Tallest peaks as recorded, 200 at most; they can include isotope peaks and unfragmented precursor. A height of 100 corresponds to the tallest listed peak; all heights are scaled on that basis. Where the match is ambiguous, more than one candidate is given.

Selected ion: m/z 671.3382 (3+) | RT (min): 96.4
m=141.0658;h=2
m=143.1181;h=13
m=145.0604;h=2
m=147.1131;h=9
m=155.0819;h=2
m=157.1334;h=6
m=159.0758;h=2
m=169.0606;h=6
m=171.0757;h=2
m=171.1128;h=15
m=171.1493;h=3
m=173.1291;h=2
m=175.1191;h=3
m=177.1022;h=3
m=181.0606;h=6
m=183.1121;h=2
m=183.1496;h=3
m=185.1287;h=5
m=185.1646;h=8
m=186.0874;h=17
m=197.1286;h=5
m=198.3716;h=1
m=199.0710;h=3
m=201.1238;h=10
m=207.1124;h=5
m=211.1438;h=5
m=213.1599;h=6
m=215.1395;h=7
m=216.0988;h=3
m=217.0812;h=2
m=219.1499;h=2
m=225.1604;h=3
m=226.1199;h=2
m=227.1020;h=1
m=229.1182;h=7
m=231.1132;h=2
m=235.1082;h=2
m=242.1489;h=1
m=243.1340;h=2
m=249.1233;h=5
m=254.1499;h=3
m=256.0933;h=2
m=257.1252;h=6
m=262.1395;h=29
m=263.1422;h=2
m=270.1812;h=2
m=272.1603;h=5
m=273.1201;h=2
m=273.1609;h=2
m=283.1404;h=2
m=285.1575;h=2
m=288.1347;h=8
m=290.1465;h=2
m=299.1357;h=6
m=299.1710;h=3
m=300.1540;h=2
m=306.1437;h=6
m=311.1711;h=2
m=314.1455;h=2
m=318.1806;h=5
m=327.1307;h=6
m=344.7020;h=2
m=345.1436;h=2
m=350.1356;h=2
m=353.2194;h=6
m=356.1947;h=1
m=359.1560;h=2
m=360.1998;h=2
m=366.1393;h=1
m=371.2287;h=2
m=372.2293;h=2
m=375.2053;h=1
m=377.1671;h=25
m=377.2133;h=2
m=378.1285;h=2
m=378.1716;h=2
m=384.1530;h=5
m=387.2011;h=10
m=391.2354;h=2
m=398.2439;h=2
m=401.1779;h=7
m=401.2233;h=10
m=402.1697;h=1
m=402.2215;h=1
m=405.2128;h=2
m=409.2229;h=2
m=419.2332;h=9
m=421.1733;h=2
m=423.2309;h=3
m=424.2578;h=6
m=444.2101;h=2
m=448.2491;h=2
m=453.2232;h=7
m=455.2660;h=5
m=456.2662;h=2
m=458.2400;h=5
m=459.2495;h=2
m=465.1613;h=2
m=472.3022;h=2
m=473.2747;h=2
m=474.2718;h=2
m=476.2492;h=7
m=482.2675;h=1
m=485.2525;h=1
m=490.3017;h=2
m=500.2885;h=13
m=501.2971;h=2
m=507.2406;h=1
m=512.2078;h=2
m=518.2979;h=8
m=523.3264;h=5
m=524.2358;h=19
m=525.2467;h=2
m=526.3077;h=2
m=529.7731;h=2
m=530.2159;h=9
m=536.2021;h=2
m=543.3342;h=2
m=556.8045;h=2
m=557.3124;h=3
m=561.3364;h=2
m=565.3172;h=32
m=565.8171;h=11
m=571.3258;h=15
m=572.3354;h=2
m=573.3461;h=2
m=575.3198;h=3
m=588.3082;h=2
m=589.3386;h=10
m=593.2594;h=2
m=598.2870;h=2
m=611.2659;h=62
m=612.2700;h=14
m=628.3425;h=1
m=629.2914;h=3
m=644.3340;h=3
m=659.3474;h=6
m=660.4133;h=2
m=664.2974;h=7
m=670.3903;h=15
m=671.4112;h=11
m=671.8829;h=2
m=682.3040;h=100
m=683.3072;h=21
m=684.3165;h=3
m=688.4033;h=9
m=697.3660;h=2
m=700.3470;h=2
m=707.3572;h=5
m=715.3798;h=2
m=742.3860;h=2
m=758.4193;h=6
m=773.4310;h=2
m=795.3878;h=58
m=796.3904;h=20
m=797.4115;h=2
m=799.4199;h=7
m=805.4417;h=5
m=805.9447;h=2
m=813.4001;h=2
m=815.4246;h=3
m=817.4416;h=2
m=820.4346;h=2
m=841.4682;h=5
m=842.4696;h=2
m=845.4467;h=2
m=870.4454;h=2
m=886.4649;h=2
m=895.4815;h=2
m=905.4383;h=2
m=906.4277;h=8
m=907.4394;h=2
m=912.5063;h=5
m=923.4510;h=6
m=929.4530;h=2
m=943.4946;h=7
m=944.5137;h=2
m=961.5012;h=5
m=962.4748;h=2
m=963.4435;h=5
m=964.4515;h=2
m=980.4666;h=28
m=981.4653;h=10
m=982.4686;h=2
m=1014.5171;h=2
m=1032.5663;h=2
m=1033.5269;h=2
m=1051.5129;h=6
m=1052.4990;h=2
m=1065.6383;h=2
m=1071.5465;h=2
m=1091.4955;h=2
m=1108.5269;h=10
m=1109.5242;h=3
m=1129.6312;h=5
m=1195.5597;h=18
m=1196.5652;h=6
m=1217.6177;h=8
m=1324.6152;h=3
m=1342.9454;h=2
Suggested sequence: LGFTVAVESGAGQLASFDDK
Confidence: 99%
Mods: none
Chemical formula: C89H138N22O31
Calculated mass: 2010.9898 Da
Mass error: +1.5 ppm
Explained intensity: 66%
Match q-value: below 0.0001
From protein: NAD(P) transhydrogenase subunit alpha (pntA, P07001)
Organism: Escherichia coli
Precursor neutral mass: 2010.993 Da
Residues the ladder does not order: L1-G2
Matched peaks: 141.0658 int. AS-18, 143.1181 a2, 145.0604 int. SG, 147.1131 y1, 157.1334 int. LA-28, 159.0758 int. AS, 171.1128 b2, 173.1291 int. TV-28, 183.1121 int. TV-18, 185.1287 int. LA, 186.0874 int. GQ, 199.0710 int. ES-18, 201.1238 int. TV, 207.1124 int. SF-28, 216.0988 int. SGA, 217.0812 int. ES, 229.1182 int. VE, 231.1132 int. FT-18, 235.1082 int. SF, 242.1489 int. QL, 249.1233 int. FT, 254.1499 int. TVA-18, 257.1252 int. AGQ, 262.1395 y2, 263.1422 y2+i, 270.1812 int. VAV, 272.1603 int. TVA, 273.1201 int. SGAG, 273.1609 int. TVA+i, 288.1347 int. GFT-18, 299.1710 int. GQL, 300.1540 int. AVE, 306.1437 int. GFT, 314.1455 int. GAGQ, 318.1806 b3, 345.1436 int. ESGA, 350.1356 int. SFD, 359.1560 y3-18, 371.2287 int. TVAV, 377.1671 y3, 378.1285 int. FDD, 378.1716 y3+i, 391.2354 a4, 401.2233 b4-18, 405.2128 int. GFTV, 419.2332 b4, 421.1733 int. ASFD, 453.2232 y8-18(2+), 465.1613 int. SFDD, 490.3017 a5, 500.2885 b5-18, 518.2979 b5, 524.2358 y4, 561.3364 a6, 571.3258 b6-18, 589.3386 b6, 593.2594 y5-18, 598.2870 y12(2+), 611.2659 y5, 612.2700 y5+i, 660.4133 a7, 664.2974 y6-18, 682.3040 y6, 683.3072 y6+i, 684.3165 y6+2i, 688.4033 b7, 795.3878 y7, 796.3904 y7+i, 817.4416 b8, 886.4649 b9-18, 905.4383 y8-18, 906.4277 y8-17, 923.4510 y8, 943.4946 b10-18, 961.5012 b10, 963.4435 y9-17, 964.4515 y9-17+i, 980.4666 y9, 981.4653 y9+i, 982.4686 y9+2i, 1014.5171 b11-18, 1051.5129 y10, 1071.5465 b12-18, 1091.4955 y11-17, 1108.5269 y11, 1109.5242 y11+i, 1195.5597 y12, 1196.5652 y12+i, 1217.6177 b13, 1324.6152 y13

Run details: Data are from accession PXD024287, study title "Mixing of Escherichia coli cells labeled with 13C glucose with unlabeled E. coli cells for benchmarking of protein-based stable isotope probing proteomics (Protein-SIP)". Taxonomy: Escherichia coli. Conditions of this sample: strain: K-12; material: cell pellet; medium: M9 minimal medium with glucose. Digest: trypsin. These are HCD spectra acquired on Q Exactive Plus.